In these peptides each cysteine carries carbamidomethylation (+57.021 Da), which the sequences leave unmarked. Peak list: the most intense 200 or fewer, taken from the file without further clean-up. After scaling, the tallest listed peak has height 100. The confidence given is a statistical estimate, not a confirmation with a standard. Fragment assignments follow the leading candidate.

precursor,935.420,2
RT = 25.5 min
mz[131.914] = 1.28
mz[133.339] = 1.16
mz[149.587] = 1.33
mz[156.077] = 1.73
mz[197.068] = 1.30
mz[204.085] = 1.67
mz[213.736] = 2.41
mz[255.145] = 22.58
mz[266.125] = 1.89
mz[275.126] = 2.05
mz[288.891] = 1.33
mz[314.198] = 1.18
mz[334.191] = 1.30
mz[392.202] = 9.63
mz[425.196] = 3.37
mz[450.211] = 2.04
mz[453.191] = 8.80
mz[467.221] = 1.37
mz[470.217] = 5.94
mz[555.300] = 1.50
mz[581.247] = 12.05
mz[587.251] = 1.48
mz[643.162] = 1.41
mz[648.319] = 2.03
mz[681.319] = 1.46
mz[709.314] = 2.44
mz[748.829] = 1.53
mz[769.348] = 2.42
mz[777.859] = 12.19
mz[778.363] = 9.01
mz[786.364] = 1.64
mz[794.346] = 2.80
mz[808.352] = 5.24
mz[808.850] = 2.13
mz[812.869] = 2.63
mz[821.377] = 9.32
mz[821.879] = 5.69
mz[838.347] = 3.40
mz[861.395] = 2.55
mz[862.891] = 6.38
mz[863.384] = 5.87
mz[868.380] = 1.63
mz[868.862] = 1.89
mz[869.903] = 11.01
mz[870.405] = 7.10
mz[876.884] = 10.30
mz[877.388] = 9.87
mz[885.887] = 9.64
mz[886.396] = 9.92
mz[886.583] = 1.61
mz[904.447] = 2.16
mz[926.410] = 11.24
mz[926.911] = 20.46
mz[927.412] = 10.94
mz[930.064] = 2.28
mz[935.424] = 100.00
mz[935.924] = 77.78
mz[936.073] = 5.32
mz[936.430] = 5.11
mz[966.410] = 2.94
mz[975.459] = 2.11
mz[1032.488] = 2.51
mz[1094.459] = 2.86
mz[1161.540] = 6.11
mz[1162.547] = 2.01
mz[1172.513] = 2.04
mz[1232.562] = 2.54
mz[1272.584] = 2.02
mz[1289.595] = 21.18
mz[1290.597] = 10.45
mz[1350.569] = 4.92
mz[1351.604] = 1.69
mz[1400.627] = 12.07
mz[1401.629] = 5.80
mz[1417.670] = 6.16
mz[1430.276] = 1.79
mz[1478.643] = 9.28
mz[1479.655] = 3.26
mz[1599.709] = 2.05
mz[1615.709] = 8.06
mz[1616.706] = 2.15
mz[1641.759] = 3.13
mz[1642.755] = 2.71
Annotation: 255.145 y2 | 392.202 y3 | 648.319 y5 | 904.447 y7 | 1032.488 y8 | 1161.540 y9 | 1232.562 y10 | 1289.595 y11 | 1417.670 y12 | 777.859 y13++ | 1641.759 y14 | 821.377 y14++ | 869.903 y15++ | 453.191 b4 | 581.247 b5 | 709.314 b7 | 838.347 b8 | 966.410 b9 | 1094.459 b10 | 1350.569 b12 | 1478.643 b13 | 1615.709 b14 | 808.352 b14++ | 876.884 b15++ | 1272.584 y11-NH3 | 1400.627 y12-NH3 | 769.348 y13-NH3++ | 812.869 y14-NH3++ | 861.395 y15-NH3++ | 868.380 b15-NH3++ | 425.196 a4 | 926.410 precursor-H2O++ | 926.911 precursor-NH3++ | 935.424 precursor++ | 266.125 internal-HQ | 275.126 internal-HH | 450.211 internal-PSHQ | 778.363 y13++ isotope | 808.850 b14++ isotope | 821.879 y14++ isotope | 870.405 y15++ isotope | 877.388 b15++ isotope | 927.412 precursor-NH3++ isotope | 935.924 precursor++ isotope | 936.430 precursor++ 2nd isotope | 1162.547 y9 isotope | 1290.597 y11 isotope | 1401.629 y12-NH3 isotope | 1479.655 b13 isotope | 1616.706 b14 isotope | 1642.755 y14 isotope
Sequence: MPSHQGAEQQQQQHHV
Confidence: secure
PTMs: none
Elemental formula: C76H116N28O26S
Monoisotopic mass: 1868.8336 Da
Intensity explained: 85%
Cleavages seen: 15 of 15
From protein: Protein transport protein Sec31A (SEC31A, O94979)
Position in protein: 412-427

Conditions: Taxon: Homo sapiens. Conditions of this sample: material: lung tissue; clinical group: lung adenocarcinoma tumor; method: nanoLC-MS/MS, Q Exactive Plus, data-dependent, label-free. Precursor fragmentation: HCD.